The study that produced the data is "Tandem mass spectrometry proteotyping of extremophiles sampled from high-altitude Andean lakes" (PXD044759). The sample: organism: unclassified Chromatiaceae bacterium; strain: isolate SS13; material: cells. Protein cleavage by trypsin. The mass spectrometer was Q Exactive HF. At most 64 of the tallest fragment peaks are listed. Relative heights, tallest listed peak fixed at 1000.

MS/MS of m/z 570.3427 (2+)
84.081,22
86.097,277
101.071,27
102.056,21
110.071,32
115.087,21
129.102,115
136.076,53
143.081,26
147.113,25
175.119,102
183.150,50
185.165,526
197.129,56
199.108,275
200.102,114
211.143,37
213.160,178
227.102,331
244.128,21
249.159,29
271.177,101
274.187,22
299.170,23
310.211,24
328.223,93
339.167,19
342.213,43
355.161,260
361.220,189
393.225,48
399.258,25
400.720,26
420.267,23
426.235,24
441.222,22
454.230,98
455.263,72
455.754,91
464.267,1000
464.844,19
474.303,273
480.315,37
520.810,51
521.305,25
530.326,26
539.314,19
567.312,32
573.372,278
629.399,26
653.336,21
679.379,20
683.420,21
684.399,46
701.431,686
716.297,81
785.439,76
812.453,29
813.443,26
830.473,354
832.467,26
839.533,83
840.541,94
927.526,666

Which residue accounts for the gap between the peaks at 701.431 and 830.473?
The residue matching the gap of 129.042 is glutamate (E), residue mass 129.043.

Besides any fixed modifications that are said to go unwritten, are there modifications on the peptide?
No reportable modification.

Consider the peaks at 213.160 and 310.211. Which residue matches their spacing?
It works out to 97.051, which fits proline (P) (residue mass 97.053).

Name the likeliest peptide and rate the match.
{"VLPEQVISVR": 0.99}

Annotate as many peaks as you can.
86.097 → imm L/I
101.071 → imm Q
102.056 → imm E
175.119 → y1
183.150 → internal LP-CO
185.165 → a2
199.108 → internal PE-CO
211.143 → internal LP
213.160 → b2
227.102 → internal PE
274.187 → y2
310.211 → b3
342.213 → y6-H2O++
355.161 → internal PEQ
361.220 → y3
399.258 → internal VISV
454.230 → internal PEQV
455.263 → y8-H2O++
455.754 → y8-NH3++
464.267 → y8++
474.303 → y4
520.810 → y9++
567.312 → b5
573.372 → y5
683.420 → y6-H2O
684.399 → y6-NH3
701.431 → y6
813.443 → y7-NH3
830.473 → y7
927.526 → y8

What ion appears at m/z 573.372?
m/z 573.372: y5, the last 5 residues (VISVR), charge 1+.

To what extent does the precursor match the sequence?
The deviation from the calculated m/z of 570.3428 is -0.1 ppm.

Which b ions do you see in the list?
b2, b3 and b5.